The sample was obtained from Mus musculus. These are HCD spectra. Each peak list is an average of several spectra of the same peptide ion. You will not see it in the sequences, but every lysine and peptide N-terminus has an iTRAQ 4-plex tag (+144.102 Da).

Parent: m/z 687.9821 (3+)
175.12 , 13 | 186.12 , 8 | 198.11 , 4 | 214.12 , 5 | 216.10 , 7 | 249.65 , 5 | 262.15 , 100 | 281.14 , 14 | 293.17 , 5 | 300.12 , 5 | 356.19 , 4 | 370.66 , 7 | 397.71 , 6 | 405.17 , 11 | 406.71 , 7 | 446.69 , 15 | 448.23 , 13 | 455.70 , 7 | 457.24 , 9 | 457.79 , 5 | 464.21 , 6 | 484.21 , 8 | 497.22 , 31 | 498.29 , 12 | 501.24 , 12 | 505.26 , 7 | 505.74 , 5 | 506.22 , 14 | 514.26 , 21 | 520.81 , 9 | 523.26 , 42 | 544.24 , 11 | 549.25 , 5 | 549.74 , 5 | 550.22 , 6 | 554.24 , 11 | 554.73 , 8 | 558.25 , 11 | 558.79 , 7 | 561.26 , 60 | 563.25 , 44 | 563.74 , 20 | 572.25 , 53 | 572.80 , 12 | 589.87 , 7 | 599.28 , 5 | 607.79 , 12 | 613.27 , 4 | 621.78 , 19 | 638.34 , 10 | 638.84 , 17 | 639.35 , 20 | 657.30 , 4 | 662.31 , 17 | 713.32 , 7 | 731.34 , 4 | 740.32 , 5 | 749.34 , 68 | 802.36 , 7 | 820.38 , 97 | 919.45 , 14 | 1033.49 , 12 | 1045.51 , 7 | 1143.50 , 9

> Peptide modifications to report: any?
Yes, the peptide bears phosphorylation on S3.

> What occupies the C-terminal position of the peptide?
R, arginine.

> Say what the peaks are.
175.12 is y1, 262.15 is y2, 464.21 is y4, 561.26 is y5, 281.14 is y5++, 662.31 is y6, 749.34 is y7, 820.38 is y8, 919.45 is y9, 1033.49 is y10, 740.32 is b5, 370.66 is b5++, 1143.50 is b9, 572.25 is b9++, 621.78 is b10++, 657.30 is b11++, 544.24 is y5-NH3, 731.34 is y7-H2O, 498.29 is b3-H3PO4, 249.65 is b3-H3PO4++, 293.17 is b4-H3PO4++, 405.17 is b6-H2O++, 455.70 is b7-H2O++, 506.22 is b8-H2O++, 1045.51 is b9-H3PO4, 523.26 is b9-H3PO4++, 563.25 is b9-H2O++, 563.74 is b9-NH3++, 572.80 is b10-H3PO4++, 613.27 is b10-NH3++, 186.12 is int(NV-CO), 214.12 is int(NV), 216.10 is int(TN), 300.12 is int(PSD)

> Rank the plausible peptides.
  RQS[+79.9663]SGSTTNVASTPSDSR (strong, 90%)
  RQSS[+79.9663]GSTTNVASTPSDSR (very weak, 5%)

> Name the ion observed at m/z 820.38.
m/z 820.38 corresponds to y8, i.e. the last 8 residues (ASTPSDSR), charge 1+.

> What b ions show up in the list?
b5, b9, b10 and b11.